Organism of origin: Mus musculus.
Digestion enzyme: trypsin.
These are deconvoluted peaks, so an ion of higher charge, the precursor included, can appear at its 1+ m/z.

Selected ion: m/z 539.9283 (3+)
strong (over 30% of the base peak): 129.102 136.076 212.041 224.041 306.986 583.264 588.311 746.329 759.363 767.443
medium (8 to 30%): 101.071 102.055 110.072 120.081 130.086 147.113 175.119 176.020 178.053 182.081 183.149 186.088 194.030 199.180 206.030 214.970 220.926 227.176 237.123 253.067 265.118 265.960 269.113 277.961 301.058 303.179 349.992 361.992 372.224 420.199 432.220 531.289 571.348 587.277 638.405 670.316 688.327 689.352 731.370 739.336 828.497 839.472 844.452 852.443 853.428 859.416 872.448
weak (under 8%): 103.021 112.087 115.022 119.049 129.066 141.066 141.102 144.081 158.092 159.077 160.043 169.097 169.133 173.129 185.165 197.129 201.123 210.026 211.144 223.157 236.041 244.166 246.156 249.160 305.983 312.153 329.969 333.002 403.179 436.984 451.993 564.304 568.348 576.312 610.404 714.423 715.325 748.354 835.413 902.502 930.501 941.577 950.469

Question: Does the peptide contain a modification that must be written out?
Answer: Yes, the peptide has propionamide on C11.

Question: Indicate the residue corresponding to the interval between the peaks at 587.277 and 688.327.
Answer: The gap comes to 101.050. The residue that fits is threonine (T), residue mass 101.048.

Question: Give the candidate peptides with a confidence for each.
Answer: VRSEDTALYYC(+71.04)AR
ID confidence: strong
Not ruled out: none found

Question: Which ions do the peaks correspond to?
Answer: {"y1": 175.119, "y2": 246.156, "y3": 420.199, "y4": 583.264, "y5": 746.329, "y6": 859.416, "b5": 587.277, "b6": 688.327, "b7": 759.363, "b8": 872.448, "y1-NH3": 158.092, "y3-NH3": 403.179, "b2-NH3^2": 120.081, "b6-H2O": 670.316, "a7": 731.370, "a8": 844.452, "immonium E": 102.055, "immonium R-NH3": 112.087, "immonium Y": 136.076}

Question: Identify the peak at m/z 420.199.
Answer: m/z 420.199 is identified as y3, representing the last 3 residues (CAR), charge 1+.

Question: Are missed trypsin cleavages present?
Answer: 1, on the C-terminal side of R2.

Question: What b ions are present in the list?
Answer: b5, b6, b7 and b8.

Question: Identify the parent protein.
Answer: Ig heavy chain V region X24 (P01809), residues 85 to 97; the same sequence is also encoded elsewhere (other genes: 24).